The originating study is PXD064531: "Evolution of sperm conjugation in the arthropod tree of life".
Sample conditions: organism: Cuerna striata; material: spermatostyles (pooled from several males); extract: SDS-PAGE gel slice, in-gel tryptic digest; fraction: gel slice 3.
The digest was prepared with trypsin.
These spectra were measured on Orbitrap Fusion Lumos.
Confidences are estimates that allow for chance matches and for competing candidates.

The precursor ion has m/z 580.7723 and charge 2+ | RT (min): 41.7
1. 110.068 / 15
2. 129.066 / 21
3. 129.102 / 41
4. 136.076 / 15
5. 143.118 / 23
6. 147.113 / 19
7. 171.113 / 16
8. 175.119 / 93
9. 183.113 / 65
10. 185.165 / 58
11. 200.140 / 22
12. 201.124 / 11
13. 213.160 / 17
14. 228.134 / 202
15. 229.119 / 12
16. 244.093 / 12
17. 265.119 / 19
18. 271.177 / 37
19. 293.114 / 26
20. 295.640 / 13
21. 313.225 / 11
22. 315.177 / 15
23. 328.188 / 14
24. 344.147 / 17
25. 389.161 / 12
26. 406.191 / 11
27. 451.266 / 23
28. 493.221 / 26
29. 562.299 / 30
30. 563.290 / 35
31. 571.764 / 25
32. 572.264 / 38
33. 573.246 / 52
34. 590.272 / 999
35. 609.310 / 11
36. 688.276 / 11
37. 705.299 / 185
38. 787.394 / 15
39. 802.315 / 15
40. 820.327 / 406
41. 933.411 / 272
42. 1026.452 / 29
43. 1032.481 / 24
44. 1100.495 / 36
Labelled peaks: [(175.119, "y1"), (406.191, "y3"), (493.221, "y4"), (590.272, "y5"), (295.640, "y5 2+"), (705.299, "y6"), (820.327, "y7"), (933.411, "y8"), (1032.481, "y9"), (129.066, "b2"), (228.134, "b3"), (389.161, "y3-NH3"), (573.246, "y5-NH3"), (688.276, "y6-NH3"), (344.147, "y6-H2O 2+"), (802.315, "y7-H2O"), (200.140, "a3"), (571.764, "prec-H2O 2+"), (572.264, "prec-NH3 2+"), (143.118, "int. AV-CO"), (171.113, "int. AV"), (185.165, "int. VI-CO"), (201.124, "int. ID-CO"), (213.160, "int. VI"), (229.119, "int. ID"), (328.188, "int. VID")]
Rank 1: GAVIDDPSC[Carbamidomethyl]AR (confidence 99%)
Chemical formula: C46H77N15O18S | Theoretical neutral mass: 1159.5292 Da | Error: +0.8 ppm | Matched intensity: 85% | Cleavages seen: 8 of 10 | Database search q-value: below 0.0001 | From protein: Uncharacterized protein (g.7093, A0A1B6FEJ7) | Protein positions: 148-158 | Measured neutral mass: 1159.530 Da